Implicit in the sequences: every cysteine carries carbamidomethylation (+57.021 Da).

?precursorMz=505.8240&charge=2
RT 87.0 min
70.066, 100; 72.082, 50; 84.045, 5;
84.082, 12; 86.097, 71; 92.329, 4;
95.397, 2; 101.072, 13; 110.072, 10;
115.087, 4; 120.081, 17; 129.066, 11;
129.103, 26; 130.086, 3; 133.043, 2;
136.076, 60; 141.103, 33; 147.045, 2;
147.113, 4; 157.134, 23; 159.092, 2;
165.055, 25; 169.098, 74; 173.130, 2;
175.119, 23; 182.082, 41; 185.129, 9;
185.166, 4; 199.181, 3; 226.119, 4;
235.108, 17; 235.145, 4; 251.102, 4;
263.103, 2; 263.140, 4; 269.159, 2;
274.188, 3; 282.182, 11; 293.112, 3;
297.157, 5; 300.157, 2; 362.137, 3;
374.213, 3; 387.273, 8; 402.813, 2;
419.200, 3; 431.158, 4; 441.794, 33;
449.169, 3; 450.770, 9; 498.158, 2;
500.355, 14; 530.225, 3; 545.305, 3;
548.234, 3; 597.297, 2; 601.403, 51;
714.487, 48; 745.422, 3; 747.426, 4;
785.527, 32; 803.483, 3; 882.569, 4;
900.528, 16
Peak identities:
* 175.119 = y1
* 274.188 = y2
* 387.273 = y3
* 500.355 = y4
* 601.403 = y5
* 714.487 = y6
* 785.527 = y7
* 882.569 = y8
* 441.794 = y8++
* 129.066 = b2
* 226.119 = b3
* 297.157 = b4
* 101.072 = a2
* 269.159 = a4
* 141.103 = int. AP-CO
* 157.134 = int. AI-CO
* 169.098 = int. AP
* 185.129 = int. AI
* 282.182 = int. PAI
* 70.066 = P immonium
* 72.082 = V immonium
* 86.097 = L/I immonium
Top candidate: GAPAITLLVR
Reliability: 99%
Close rivals: nothing close
Modified residues: none; Chemical formula: C46H83N13O12; Monoisotopic mass: 1009.6284 Da; Precursor error: +5.0 ppm; Neutral mass: 1009.633 Da; Termini: one end was not made by the enzyme

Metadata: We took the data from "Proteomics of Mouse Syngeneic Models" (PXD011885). The sample was sourced from Mus musculus. Recorded for this sample: strain: A20; tumor type: B cell lymphoma; extract: membrane-enriched fraction. Digestion of the proteins employed trypsin. Tandem mass spectra were obtained on Q Exactive by means of HCD fragmentation.